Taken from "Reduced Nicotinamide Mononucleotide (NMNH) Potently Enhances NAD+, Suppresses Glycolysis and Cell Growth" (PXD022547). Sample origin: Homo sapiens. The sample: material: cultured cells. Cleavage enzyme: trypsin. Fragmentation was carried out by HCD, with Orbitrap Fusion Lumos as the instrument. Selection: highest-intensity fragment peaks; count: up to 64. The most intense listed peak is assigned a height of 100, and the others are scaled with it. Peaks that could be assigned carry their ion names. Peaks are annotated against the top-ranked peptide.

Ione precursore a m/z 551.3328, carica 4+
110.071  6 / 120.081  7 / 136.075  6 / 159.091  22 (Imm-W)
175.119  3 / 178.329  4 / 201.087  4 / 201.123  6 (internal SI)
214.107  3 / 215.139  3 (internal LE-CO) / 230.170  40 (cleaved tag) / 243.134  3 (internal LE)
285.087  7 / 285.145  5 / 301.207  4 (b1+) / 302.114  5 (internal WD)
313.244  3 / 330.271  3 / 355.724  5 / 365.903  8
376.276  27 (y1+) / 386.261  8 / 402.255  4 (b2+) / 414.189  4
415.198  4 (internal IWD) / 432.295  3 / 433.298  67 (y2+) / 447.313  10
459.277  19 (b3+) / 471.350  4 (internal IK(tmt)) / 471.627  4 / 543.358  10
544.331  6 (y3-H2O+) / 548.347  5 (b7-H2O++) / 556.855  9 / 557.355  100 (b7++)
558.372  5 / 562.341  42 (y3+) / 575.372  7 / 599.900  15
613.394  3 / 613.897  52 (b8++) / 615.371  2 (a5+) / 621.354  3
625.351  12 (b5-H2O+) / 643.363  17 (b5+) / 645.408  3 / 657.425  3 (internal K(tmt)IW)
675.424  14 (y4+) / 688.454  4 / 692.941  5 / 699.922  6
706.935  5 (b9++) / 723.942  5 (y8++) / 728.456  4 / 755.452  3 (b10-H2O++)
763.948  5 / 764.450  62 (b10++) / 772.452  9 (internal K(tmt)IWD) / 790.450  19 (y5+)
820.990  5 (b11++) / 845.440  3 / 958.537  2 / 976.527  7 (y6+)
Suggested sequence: (tmt)-ATGPSIK(tmt)IWDLEGK(tmt)
How sure: 99%
Elemental formula: C93[13C]12H171N20[15N]3O27; Theoretical neutral mass: 2201.3028 Da; Precursor mass error: -0.3 ppm; Intensity explained: 77%; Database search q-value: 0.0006; Source protein: Small ribosomal subunit protein RACK1 (RACK1, P63244); Position in protein: 251-264; Taxon: Homo sapiens; Peptide ends: one end was not made by the enzyme; Stretches of unproven order: P4-S5